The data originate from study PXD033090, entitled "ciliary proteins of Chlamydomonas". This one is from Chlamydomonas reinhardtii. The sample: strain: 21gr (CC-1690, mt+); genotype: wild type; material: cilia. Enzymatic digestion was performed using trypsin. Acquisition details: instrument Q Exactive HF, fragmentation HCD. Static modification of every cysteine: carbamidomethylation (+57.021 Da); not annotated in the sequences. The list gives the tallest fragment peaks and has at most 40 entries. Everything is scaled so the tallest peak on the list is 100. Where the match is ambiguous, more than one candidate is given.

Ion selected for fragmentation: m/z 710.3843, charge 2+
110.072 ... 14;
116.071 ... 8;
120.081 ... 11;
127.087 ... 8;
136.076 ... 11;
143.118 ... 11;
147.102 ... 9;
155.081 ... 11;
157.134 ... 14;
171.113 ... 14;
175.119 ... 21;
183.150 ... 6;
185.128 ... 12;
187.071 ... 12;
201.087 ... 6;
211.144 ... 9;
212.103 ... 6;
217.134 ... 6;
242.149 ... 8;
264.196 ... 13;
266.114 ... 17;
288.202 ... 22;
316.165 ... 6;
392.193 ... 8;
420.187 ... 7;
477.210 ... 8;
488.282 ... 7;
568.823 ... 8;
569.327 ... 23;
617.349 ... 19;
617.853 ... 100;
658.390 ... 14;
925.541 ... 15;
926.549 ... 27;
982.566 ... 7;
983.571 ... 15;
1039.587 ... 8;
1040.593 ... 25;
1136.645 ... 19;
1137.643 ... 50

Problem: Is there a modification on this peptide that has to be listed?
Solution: Modifications to report: none.

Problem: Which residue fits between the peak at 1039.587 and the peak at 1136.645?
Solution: For a gap of 97.058, the match is proline (P), with residue mass 97.053.

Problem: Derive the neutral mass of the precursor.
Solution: 1418.754 Da, the result of (m/z minus 1.00728) times 2.

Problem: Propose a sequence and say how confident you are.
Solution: EGPPGGPGLGIAELR (confident, 99%)

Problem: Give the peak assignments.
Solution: y1+ 175.119 | b2+ 187.071 | int PGG 212.103 | int GIA 242.149 | b3-H2O+ 266.114 | y2+ 288.202 | b5-H2O+ 420.187 | b6-H2O+ 477.210 | y4+ 488.282 | y12++ 568.823 | y13++ 617.349 | y6+ 658.390 | y9+ 925.541 | y10+ 982.566 | y11+ 1039.587 | y12+ 1136.645

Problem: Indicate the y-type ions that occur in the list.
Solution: y1, y2, y4, y6, y9, y10, y11, y12 and y13.

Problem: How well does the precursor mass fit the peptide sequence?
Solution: Computed m/z 710.3832, giving +1.6 ppm error.

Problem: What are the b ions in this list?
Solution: b2.